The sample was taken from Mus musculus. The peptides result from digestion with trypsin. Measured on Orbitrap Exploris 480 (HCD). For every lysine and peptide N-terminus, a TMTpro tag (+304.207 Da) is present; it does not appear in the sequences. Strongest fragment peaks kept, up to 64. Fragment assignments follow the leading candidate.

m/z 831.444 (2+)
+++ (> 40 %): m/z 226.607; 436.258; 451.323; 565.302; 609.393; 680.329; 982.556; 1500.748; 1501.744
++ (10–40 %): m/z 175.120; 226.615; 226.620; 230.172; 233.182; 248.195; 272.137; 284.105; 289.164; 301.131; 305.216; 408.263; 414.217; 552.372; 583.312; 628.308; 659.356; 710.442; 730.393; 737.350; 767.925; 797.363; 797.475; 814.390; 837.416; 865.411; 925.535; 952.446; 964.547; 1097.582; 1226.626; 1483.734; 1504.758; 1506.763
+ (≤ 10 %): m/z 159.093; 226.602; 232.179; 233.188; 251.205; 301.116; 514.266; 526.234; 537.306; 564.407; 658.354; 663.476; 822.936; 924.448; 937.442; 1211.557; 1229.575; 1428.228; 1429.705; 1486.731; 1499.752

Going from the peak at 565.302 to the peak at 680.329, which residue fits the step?
Peak-to-peak difference 115.027; matches aspartate (D), residue mass 115.027.

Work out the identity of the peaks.
451.323 y1 +K; 982.556 y6; 1097.582 y7 +D; 1226.626 y8 +E; 436.258 b1 +M; 565.302 b2 +E; 680.329 b3 +D; 1211.557 b8; 964.547 y6-H2O; 408.263 a1; 537.306 a2; 822.936 precursor-NH3++; 305.216 whole tag

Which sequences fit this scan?
MEDSPTM[Oxidation]VK
Confidence: high, 85%
Not ruled out: none

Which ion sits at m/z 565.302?
mz=565.302; ion=b2; description=the first 2 residues (ME), charge 1+

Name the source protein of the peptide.
Urea transporter 1 (Slc14a1, Q8VHL0), residues 1 to 9.